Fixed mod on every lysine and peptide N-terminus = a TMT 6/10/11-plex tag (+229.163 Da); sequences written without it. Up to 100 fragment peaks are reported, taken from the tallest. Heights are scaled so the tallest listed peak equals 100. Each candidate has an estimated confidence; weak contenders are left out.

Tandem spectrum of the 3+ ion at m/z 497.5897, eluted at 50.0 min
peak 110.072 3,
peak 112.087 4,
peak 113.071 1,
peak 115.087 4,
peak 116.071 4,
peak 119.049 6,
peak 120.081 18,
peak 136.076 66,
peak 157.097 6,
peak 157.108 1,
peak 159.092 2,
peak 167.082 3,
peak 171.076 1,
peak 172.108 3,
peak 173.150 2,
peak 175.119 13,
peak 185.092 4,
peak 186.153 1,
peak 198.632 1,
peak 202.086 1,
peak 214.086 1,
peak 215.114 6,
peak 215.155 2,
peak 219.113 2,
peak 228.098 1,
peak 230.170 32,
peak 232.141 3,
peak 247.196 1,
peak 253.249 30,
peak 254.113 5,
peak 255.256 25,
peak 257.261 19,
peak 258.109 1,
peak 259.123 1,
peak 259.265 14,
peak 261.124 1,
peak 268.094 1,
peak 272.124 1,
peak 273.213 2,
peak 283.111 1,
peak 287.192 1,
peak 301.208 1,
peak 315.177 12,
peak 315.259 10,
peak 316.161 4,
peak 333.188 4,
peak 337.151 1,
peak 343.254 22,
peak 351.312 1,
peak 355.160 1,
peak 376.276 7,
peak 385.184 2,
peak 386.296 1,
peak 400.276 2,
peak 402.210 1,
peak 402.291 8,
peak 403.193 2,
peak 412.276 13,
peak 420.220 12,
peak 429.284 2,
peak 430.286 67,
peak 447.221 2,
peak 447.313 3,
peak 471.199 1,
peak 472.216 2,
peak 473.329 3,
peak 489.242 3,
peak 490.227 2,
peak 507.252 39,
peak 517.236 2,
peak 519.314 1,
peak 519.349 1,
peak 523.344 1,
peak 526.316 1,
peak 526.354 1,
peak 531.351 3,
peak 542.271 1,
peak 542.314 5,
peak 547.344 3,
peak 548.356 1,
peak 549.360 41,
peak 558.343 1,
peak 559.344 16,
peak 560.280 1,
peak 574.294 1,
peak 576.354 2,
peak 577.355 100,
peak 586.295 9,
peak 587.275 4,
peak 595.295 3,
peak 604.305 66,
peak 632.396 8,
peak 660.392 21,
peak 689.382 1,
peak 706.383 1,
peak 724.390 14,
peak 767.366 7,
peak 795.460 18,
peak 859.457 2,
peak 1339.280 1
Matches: {"LSFM[Oxidation]YPSSTGR": "firm"}
PTMs: oxidation on M4
Elemental formula: C63[13C]4H104N15[15N]O20S
Mass error: +2.3 ppm
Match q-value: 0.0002
Protein match: thioredoxin-dependent peroxiredoxin (KIW84_072235, A0A9D4ZWX1)
Protein positions: 150-160
Neutral mass: 1489.747 Da
Assignments: 112.087 = immonium R-17; 120.081 = immonium F; 136.076 = immonium Y; 157.097 = internal-PS-28; 157.108 = y1-18; 167.082 = internal-PS-18; 175.119 = y1; 185.092 = internal-PS; 215.114 = y2-17; 230.170 = cleaved tag; 232.141 = y2; 254.113 = internal-PSS-18; 261.124 = internal-YP; 272.124 = internal-PSS; 315.177 = y3-18; 315.259 = a1; 316.161 = y3-17; 333.188 = y3; 343.254 = b1; 402.210 = y4-18; 402.291 = a2; 403.193 = y4-17; 412.276 = b2-18; 420.220 = y4; 430.286 = b2; 489.242 = y5-18; 490.227 = y5-17; 507.252 = y5; 549.360 = a3; 559.344 = b3-18; 577.355 = b3; 586.295 = y6-18; 587.275 = y6-17; 604.305 = y6; 660.392 = b4-64; 706.383 = b4-18; 724.390 = b4; 767.366 = y7

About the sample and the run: Sample source (organism): Lathyrus oleraceus subsp. oleraceus. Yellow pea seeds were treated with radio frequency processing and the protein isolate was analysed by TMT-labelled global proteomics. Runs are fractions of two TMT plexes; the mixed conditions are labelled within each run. Protein digestion was performed with trypsin. Data were collected on Q Exactive.